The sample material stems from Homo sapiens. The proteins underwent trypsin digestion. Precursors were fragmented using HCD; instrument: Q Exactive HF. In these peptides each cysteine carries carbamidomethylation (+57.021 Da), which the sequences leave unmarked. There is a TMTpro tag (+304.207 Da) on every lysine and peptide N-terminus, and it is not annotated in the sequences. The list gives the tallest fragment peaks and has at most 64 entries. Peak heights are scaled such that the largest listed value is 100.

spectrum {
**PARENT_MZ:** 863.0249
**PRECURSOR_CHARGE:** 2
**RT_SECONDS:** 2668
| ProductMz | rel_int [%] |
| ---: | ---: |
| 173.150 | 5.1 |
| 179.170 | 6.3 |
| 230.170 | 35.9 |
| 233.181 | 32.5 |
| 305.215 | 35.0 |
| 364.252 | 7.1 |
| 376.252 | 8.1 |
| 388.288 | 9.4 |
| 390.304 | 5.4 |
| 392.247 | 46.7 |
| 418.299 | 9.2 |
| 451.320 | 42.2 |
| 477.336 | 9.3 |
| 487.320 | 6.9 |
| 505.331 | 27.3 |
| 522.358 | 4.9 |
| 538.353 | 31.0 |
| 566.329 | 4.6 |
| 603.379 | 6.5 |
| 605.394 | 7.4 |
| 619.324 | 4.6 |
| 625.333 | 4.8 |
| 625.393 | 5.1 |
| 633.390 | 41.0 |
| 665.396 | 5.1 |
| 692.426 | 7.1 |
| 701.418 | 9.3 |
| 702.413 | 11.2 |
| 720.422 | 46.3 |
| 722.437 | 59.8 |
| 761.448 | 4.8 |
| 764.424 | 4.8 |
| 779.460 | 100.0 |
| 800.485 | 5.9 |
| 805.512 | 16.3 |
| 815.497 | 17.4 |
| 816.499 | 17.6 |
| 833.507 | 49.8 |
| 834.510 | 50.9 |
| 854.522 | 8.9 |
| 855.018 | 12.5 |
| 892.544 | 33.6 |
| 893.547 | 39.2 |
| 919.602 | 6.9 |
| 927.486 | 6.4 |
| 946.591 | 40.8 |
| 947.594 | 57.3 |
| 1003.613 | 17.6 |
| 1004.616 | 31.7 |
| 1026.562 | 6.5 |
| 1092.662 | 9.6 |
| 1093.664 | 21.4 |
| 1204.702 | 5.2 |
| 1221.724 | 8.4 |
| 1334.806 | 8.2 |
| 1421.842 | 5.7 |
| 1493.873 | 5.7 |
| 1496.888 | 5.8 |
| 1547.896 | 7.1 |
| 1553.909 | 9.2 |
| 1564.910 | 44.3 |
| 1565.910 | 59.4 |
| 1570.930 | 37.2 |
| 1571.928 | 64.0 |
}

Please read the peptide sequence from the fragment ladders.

The precursor appears at m/z 863.0249 with charge 2+; its neutral mass is 1724.035 Da.

y series from the C-terminal end, starting value H2O + H+ (19.018):
y1 451.320: +432.302 = K(+304.21)
y2 538.353: +87.033 = S
y4 722.437: +184.084 = maybe P + S; order not shown
y5 779.460: +57.023 = G
y6 892.544: +113.084 = L/I
y8 1092.662: +200.118 = maybe L/I + S, or T + V; order not shown
Intact peptide (MH+) less the final y ion: 632.38 = an unresolved gap

Series: b; read from: N-terminus; start: a proton (1.007):
b1 392.247: +391.240 = S with the terminal +304.21
b2 505.331: +113.084 = L/I
b3 633.390: +128.059 = Q
b4 720.422: +87.032 = S
b5 833.507: +113.085 = L/I
b6 946.591: +113.084 = L/I
b7 1003.613: +57.022 = G

So far the sequence reads SLQSLLG<184.084>SK, with masses in place of the unread parts. L stands for leucine or isoleucine, which have the same mass.

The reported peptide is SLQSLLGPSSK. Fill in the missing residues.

The gap of 184.084 is PS, calculated 184.085.
The whole peptide comes to 1724.033 Da, against 1724.035 measured.

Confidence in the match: very high, 99%
Identified fragments: 779.460 (y5), 722.437 (y4), 834.510 (b5 isotope), 833.507 (b5), 392.247 (b1), 720.422 (b4), 451.320 (y1), 633.390 (b3), 946.591 (b6), 305.215 (cleaved tag), 892.544 (y6), 538.353 (y2), 505.331 (b2), 816.499 (b5-H2O isotope), 1003.613 (b7), 815.497 (b5-H2O), 805.512 (a5), 702.413 (b4-H2O), 1092.662 (y8), 477.336 (a2), 605.394 (a3), 364.252 (a1), 692.426 (a4), 487.320 (b2-H2O), 761.448 (y5-H2O)